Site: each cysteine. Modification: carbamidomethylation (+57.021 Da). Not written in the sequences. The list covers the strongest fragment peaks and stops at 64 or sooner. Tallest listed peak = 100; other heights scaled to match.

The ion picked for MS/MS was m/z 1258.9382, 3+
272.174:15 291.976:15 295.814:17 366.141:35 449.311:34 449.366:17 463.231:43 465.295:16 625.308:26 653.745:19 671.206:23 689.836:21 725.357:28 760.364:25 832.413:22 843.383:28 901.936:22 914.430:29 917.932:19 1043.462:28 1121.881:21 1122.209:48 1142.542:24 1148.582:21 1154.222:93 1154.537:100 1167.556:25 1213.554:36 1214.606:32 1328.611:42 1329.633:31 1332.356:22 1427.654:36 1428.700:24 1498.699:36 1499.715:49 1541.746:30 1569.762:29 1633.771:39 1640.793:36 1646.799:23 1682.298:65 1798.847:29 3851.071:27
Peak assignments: 463.231 [y5] | 843.383 [y8 +GHW] | 914.430 [y9 +A] | 1043.462 [y10 +E] | 1142.542 [y11 +V] | 1213.554 [y12 +A] | 1328.611 [y13 +D] | 1427.654 [y14 +V] | 1498.699 [y15 +A] | 1569.762 [y16 +A] | 1640.793 [y17 +A] | 1798.847 [y19 +SA]
Sequence: LDSPPPSPITEASEAAEAAAASAAAAVDAVEAGHWGGSSR (strong)
Monoisotopic mass: 3773.7769 Da
Precursor mass error: +4.2 ppm
Cleavages seen: 12 of 39
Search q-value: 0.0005
Measured neutral mass: 3773.793 Da

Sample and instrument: The sample comes from Sus scrofa domesticus. Experimental condition: material: decellularized heart extracellular matrix hydrogel. Digestion protease: trypsin. Which instrument and fragmentation? Q Exactive HF and HCD.